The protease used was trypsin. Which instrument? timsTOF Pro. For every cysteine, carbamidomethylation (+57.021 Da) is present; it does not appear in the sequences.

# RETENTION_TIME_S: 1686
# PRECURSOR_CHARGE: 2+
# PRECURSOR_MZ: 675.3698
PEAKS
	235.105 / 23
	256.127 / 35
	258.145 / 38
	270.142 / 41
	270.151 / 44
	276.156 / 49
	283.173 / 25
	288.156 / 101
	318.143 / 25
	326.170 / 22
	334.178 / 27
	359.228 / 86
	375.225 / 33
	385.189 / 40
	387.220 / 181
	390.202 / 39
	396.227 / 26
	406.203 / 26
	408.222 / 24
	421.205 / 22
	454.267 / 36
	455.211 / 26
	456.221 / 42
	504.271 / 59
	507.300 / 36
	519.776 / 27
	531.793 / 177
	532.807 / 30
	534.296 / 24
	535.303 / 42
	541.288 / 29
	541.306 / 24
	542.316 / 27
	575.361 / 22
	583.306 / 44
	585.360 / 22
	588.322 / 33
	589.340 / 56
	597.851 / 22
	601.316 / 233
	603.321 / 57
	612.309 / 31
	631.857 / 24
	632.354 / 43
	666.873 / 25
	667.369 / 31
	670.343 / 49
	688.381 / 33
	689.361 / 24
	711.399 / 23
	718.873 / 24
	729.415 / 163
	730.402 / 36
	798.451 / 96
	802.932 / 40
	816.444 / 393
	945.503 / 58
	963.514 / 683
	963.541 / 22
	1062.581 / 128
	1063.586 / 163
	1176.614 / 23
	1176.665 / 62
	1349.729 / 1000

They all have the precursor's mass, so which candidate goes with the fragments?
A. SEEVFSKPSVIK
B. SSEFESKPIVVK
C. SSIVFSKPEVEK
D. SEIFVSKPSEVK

Choice C (SSIVFSKPEVEK).

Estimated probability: 0.99
Fragment annotation:
258.145  y2-H2O
270.142  b3-H2O
276.156  y2
288.156  b3
326.170  internal PEV
334.178  internal VFS
359.228  a4
375.225  y3
387.220  b4
454.267  internal KPEV
455.211  internal PEVE
504.271  y4
531.793  y9++
534.296  b5
583.306  y5-H2O
601.316  y5
603.321  b6-H2O
631.857  y11++
711.399  y6-H2O
729.415  y6
798.451  y7-H2O
816.444  y7
945.503  y8-H2O
963.514  y8
1062.581  y9
1063.586  y9 isotope
1349.729  parent